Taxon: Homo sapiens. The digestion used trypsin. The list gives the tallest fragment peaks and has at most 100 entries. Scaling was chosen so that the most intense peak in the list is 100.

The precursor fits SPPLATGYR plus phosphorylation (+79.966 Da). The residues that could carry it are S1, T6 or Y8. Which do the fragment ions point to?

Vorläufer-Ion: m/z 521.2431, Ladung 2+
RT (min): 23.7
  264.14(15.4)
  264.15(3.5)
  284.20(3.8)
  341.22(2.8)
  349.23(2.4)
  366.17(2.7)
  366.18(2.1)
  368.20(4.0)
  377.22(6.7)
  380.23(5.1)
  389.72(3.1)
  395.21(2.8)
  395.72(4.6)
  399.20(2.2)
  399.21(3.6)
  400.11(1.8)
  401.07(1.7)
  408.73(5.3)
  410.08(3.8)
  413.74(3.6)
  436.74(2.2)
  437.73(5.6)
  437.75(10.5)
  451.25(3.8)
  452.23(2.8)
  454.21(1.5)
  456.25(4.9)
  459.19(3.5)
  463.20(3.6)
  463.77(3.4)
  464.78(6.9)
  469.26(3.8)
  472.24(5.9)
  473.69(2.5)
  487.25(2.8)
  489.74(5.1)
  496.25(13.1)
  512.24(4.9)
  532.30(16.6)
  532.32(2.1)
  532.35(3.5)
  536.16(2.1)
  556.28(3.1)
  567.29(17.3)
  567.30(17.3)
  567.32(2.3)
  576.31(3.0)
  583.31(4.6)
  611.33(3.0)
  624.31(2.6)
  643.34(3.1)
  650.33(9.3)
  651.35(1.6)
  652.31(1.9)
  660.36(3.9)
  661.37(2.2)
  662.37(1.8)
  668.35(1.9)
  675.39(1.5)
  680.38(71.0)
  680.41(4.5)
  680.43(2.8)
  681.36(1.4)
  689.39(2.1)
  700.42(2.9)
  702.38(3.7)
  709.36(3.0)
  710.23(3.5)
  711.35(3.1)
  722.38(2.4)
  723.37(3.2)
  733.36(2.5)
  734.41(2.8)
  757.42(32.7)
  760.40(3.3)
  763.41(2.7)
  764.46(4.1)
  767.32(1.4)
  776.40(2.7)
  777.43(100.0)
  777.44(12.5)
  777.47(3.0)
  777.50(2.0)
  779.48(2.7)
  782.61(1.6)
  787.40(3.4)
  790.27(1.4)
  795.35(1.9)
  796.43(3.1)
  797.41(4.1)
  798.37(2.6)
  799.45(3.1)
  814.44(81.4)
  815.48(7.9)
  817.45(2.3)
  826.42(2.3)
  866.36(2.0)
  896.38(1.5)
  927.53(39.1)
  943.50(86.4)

Localized to S1: S(+79.97)PPLATGYR. There is a fit between y5+ at 567.29, y6+ at 680.38 and y7+ at 777.43 and S1, and none between y5+ at 567.29, y6+ at 680.38 and y7+ at 777.43 and T6. The observation of y5+ at 567.29, y6+ at 680.38 and y7+ at 777.43 is consistent with S1 and inconsistent with Y8.

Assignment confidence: almost certain
Identified fragments: 264.14 -> b3-H3PO4+; 377.22 -> b4-H3PO4+; 395.21 -> y3+; 437.75 -> y8++; 496.25 -> y4+; 512.24 -> p-H2O++; 567.29 -> y5+; 662.37 -> y6-H2O+; 680.38 -> y6+; 760.40 -> y7-NH3+; 777.43 -> y7+